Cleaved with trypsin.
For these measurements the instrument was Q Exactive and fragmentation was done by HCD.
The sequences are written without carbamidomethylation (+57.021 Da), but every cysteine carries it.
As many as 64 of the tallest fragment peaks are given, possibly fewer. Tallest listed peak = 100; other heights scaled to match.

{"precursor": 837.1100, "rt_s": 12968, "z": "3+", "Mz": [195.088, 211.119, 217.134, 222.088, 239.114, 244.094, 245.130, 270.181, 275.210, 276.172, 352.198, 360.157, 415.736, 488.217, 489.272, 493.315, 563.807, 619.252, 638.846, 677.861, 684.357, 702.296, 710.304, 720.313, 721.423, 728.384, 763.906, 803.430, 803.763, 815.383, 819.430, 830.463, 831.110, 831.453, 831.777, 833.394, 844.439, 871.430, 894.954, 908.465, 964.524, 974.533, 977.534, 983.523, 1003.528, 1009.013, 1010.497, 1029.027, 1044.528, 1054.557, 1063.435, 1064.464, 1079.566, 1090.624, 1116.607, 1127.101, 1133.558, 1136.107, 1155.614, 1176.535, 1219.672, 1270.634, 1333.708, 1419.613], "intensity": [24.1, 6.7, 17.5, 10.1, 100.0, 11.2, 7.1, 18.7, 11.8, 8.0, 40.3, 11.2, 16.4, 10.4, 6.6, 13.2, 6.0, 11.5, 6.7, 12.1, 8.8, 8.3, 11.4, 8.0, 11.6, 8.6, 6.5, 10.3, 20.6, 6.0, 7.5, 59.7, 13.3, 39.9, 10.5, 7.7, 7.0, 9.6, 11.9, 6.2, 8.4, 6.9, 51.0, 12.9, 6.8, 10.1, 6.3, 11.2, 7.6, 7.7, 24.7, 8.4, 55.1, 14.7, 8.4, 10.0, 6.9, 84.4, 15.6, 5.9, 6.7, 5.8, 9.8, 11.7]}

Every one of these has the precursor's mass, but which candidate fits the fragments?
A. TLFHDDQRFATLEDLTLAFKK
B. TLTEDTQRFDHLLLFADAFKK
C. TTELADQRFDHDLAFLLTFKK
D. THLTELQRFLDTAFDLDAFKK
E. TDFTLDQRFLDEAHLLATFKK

Option D. Matched b and y ions: 4 for A, 4 for B, 2 for C, 19 for D and 2 for E.

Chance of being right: 99%
Matched peaks: [(211.119, "a2+"), (239.114, "b2+"), (275.210, "y2+"), (276.172, "FK internal"), (352.198, "b3+"), (493.315, "y4+"), (563.807, "b9++"), (677.861, "b11++"), (721.423, "y6+"), (728.384, "b12++"), (763.906, "b13++"), (803.430, "y20+++"), (803.763, "y20+++ isotope"), (819.430, "y7-NH3+"), (831.110, "p-H2O+++"), (894.954, "b15++"), (964.524, "y16++"), (983.523, "y8+"), (1009.013, "b17++"), (1044.528, "b18++"), (1054.557, "y9+"), (1079.566, "y18++"), (1127.101, "y19-H2O++"), (1136.107, "y19++"), (1155.614, "y10+"), (1270.634, "y11+")]